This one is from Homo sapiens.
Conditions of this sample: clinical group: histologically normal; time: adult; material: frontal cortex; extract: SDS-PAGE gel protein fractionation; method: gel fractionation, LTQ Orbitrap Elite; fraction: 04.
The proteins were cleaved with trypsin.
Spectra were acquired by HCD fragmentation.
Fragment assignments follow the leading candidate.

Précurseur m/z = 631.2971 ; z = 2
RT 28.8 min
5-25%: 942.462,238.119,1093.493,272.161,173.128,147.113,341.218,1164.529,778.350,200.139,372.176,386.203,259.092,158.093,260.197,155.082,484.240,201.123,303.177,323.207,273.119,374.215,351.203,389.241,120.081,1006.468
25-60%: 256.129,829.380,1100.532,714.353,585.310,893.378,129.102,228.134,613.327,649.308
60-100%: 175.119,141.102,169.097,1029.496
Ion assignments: 141.102 -> a2, 158.093 -> y1-17, 169.097 -> b2, 173.128 -> internal SL-28, 175.119 -> y1, 201.123 -> internal SL, 228.134 -> a3, 238.119 -> b3-18, 256.129 -> b3, 272.161 -> internal ASL, 303.177 -> y3, 351.203 -> b4-18, 374.215 -> y4, 484.240 -> b5, 585.310 -> y7-64, 649.308 -> y7, 714.353 -> y8-64, 778.350 -> y8, 829.380 -> y9-64, 893.378 -> y9, 942.462 -> y10-64, 1006.468 -> y10, 1029.496 -> y11-64, 1093.493 -> y11, 1100.532 -> y12-64, 1164.529 -> y12
Putative peptide: PASLDEGAM(ox)AGAR, firm
PTMs: oxidation on M9
Elemental formula: C50H84N16O20S
Calculated monoisotopic mass: 1260.5769 Da
Error: +2.2 ppm
Explained intensity: 80%
Bonds covered: 9 of 12
Source protein: IQ motif and SEC7 domain-containing protein 2 (IQSEC2, Q5JU85)
Taxon: Homo sapiens
Precursor neutral mass: 1260.580 Da